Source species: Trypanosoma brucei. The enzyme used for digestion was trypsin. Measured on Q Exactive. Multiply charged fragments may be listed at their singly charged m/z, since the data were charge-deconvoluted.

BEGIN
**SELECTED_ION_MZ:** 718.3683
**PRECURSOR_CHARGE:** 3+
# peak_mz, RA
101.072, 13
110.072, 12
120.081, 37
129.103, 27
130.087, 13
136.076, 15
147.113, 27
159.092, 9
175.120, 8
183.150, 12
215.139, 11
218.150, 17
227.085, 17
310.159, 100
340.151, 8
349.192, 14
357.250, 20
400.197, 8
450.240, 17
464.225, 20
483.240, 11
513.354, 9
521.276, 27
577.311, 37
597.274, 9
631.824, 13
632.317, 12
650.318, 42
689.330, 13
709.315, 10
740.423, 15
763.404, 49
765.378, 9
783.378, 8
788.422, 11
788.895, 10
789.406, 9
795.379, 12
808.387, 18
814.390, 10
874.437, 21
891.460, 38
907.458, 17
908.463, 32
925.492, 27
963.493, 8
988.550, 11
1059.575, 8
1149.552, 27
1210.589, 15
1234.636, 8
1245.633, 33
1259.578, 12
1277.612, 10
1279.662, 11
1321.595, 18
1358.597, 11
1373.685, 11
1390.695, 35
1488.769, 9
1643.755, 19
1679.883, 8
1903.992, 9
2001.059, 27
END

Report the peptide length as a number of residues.
It contains 17 residues.

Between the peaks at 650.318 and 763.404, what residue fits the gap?
The gap is 113.086, which matches leucine or isoleucine (L/I), residue mass 113.084.

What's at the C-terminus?
That is lysine (K).

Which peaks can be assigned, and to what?
763.404: y7, 650.318: y6, 891.460: y8, 120.081: Imm-F, 577.311: b5, 1390.695: b10, 1245.633: y9, 908.463: b8, 147.113: y1, 129.103: y1-H2O, 521.276: y5, 874.437: y8-NH3, 464.225: int. PTHQ, 218.150: y2, 450.240: y4, 349.192: y3, 130.087: y1-NH3, 101.072: Imm-Q, 631.824: b9++, 183.150: a2, 110.072: Imm-H, 483.240: int. K[Biotin]Q, 814.390: int. PSFK[Biotin]Q, 788.895: y12++

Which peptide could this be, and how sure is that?
LPTHQPSFK[Biotin]QLEATMAK
Est. probability: 90%